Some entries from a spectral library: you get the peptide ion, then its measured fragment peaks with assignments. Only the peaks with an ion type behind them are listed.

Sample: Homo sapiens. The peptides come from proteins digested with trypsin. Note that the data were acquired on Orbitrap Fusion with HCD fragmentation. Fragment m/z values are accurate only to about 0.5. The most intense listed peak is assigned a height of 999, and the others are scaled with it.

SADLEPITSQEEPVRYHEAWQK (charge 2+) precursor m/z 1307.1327
129.09(33) "y1-H2O";
258.17(62) "y2-NH3";
274.12(184) "b3";
275.18(60) "y2";
359.18(103) "a4";
387.17(92) "b4";
461.28(129) "y3";
488.31(54) "a5";
498.28(56) "b5-H2O";
516.23(78) "b5";
532.32(133) "y4";
533.28(43) "y4 isotope";
613.25(53) "b6";
661.46(102) "y5";
726.35(38) "b7";
798.37(70) "y6";
894.08(38) "y14++";
944.79(123) "y15++";
1049.88(999) "y17++";
1077.23(174) "b19++";
1114.37(130) "y18++";
1170.49(278) "y19++ or b20++";
1298.07(111) "precursor-H2O++";
1313.71(163) "y10";
1314.78(150) "y10 isotope";
1442.82(65) "y11";
1443.96(48) "y11 isotope"
Probability: 99%

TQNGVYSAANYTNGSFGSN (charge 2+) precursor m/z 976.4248
120.23(280) "immonium F";
133.07(999) "y1";
136.09(356) "immonium Y";
220.12(723) "y2";
230.16(693) "b2";
259.14(600) "y3-H2O";
277.18(707) "y3";
344.22(235) "b3";
401.19(451) "b4";
406.21(443) "y4-H2O";
424.27(830) "y4";
472.25(639) "a5";
483.27(407) "b5-NH3";
500.26(506) "b5";
511.24(310) "y5";
550.31(410) "y6-H2O";
568.26(382) "y6";
645.34(346) "b6-H2O";
646.29(348) "b6-NH3";
663.35(322) "b6";
664.33(386) "y7-H2O";
682.29(430) "y7";
732.33(250) "b7-H2O";
766.34(246) "y8-NH3";
783.43(396) "y8";
821.49(315) "b8";
874.45(366) "b9-H2O";
892.45(298) "b9";
1006.59(266) "b10";
1131.51(175) "y11";
1151.53(223) "b11-H2O";
1152.54(251) "b11-NH3";
1169.58(334) "b11"
Probability: 99%